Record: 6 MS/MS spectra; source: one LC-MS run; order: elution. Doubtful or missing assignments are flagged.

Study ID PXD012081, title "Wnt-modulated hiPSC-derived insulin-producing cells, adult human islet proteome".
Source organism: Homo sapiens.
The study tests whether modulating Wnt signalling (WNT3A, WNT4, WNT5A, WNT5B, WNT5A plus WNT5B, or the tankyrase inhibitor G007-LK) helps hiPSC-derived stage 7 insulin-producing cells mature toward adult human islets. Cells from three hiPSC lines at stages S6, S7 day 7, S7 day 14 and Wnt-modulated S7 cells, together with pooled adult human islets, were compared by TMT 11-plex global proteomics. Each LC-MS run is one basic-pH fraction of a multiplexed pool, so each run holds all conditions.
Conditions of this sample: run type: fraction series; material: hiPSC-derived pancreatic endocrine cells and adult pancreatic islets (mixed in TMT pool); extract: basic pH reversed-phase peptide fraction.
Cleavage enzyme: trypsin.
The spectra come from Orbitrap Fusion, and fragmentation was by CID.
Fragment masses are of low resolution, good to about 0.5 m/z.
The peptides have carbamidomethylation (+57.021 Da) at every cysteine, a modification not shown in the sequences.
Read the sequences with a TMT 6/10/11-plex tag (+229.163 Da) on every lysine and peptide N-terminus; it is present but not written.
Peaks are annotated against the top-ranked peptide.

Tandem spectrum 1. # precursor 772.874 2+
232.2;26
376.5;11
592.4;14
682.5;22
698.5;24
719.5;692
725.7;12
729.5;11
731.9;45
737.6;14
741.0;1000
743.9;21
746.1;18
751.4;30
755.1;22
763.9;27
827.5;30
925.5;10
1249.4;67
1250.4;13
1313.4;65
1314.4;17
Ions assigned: nothing assigned
Possible sequences: no reliable match
Observed mass: 1543.733 Da

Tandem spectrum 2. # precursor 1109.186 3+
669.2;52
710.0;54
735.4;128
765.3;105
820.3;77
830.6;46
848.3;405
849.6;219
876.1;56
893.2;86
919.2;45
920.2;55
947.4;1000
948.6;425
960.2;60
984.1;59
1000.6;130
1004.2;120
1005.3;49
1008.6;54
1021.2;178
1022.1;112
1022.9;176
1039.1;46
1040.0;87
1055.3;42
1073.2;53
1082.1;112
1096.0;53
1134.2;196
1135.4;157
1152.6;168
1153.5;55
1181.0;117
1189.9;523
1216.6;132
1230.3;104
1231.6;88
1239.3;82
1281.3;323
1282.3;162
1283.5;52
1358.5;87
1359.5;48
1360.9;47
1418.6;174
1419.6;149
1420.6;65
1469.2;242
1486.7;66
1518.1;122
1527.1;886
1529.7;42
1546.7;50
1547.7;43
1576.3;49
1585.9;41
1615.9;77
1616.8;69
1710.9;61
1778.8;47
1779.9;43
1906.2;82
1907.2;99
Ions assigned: nothing assigned
Possible sequences: no peptide assigned
Observed mass: 3324.536 Da

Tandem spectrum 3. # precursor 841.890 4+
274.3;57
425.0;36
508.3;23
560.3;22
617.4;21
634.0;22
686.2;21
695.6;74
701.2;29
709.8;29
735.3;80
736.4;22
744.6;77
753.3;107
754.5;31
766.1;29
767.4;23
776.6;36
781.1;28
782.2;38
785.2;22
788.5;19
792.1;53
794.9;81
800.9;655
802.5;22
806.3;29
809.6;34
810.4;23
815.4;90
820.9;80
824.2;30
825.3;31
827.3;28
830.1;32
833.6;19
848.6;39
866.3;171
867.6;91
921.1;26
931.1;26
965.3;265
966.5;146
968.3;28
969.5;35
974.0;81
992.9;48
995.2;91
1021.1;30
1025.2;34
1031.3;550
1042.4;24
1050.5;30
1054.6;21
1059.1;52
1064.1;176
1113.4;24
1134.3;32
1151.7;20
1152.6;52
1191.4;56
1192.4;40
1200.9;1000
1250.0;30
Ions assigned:
mz,ion
931.1,y14++
995.2,y16++
1059.1,y17++
1200.9,y20++
800.9,y20+++
1250.0,y21++
508.3,b2+
753.3,b5+
866.3,b6+
965.3,b7+
974.0,b16++
1042.4,b17++
735.3,b5-H2O+
794.9,y20-H2O+++ or y20-NH3+++
736.4,b5-H2O+ iso1
754.5,b5+ iso1
Possible sequences:
1. YDGSTIVPGEQGAEYQHFIQQCTDDVR + a sodium ion in place of a proton (+21.982 Da) (site open)	90%
Protein: Coactosin-like protein (COTL1, Q14019) | Observed mass: 3363.531 Da

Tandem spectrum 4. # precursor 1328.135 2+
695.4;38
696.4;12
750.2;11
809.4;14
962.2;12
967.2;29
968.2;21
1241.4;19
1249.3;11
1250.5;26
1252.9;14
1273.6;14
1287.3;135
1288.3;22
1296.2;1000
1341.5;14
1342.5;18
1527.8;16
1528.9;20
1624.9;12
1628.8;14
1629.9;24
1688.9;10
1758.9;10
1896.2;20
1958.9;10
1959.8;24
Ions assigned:
mz,ion
695.4,y6+
809.4,y7+
967.2,y9+
1959.8,b15+
1296.2,b9-NH3+
696.4,y6+ iso1
968.2,y9+ iso1
Possible sequences:
1. VFCNM(ox)ETGETCISANPLNVPR as its M+1 isotope	90%
PTMs: oxidation on M5 | Molecular formula: C108[13C]4H181N30[15N]O37S3 | Protein: Collagen alpha-1(III) chain (COL3A1, P02461) | Observed mass: 2654.255 Da (M+1 peak)

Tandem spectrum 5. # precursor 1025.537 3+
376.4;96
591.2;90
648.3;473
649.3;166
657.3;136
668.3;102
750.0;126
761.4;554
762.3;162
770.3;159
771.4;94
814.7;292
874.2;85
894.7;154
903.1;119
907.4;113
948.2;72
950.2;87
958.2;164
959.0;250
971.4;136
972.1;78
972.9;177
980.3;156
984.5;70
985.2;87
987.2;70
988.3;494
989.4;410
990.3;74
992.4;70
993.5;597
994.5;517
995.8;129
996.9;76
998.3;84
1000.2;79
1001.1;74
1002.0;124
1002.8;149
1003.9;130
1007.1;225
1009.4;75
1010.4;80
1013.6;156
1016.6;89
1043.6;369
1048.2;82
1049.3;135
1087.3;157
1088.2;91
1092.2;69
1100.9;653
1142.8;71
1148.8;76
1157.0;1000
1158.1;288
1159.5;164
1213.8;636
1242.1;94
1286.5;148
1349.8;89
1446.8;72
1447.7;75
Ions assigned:
mz,ion
591.2,y3+
648.3,y4+
761.4,y5+
989.4,y7+
1159.5,y9+
1447.7,y11+
657.3,b5+
770.3,b6+
907.4,b7+
668.3,b11++
750.0,b12++
814.7,b13++
894.7,b14++
958.2,b15++
993.5,b16++
1043.6,b17++
1100.9,b18++
1213.8,b20++
971.4,y7-H2O+
649.3,y4+ iso1
762.3,y5+ iso1
771.4,b6+ iso1
990.3,y7+ iso1
Possible sequences:
1. ISGVALHDQGQYECQAVN(deam)IIGSQK	45%
2. ISGVALHDQGQYECQAVNIIGSQK as its M+1 isotope	25%
3. ISGVALHDQGQYECQAVNIIGSQ(deam)K	10%
4. ISGVALHDQGQYECQ(deam)AVNIIGSQK	10%
Protein: Peroxidasin homolog (PXDN, Q92626) | Observed mass: 3073.589 Da

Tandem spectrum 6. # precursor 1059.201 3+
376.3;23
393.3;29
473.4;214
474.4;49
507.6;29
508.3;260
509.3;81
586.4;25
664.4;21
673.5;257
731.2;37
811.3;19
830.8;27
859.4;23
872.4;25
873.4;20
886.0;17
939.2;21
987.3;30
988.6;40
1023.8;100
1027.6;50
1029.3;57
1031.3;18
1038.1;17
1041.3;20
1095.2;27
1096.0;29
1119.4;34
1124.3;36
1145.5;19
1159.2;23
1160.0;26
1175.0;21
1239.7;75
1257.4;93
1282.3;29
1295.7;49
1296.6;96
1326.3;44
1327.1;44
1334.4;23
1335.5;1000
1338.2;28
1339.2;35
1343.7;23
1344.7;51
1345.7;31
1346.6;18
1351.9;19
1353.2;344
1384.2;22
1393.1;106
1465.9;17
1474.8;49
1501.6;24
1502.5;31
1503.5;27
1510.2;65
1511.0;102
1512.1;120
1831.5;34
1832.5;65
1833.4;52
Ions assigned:
mz,ion
376.3,y1+
473.4,y2+
586.4,y3+
1344.7,y8+
830.8,y11++
1119.4,y15++
393.3,b1+
508.3,b2+
664.4,b4+
1095.2,b14++
1159.2,b16++
1295.7,b18++
474.4,y2+ iso1
509.3,b2+ iso1
1345.7,y8+ iso1
Possible sequences:
1. YN(deam)GVFQECCQAEDKGACLLPK	99%
PTMs: deamidation on N2 | Molecular formula: C129[13C]12H222N31[15N]3O42S3 | Protein: Albumin (ALB, P02769) | Observed mass: 3174.581 Da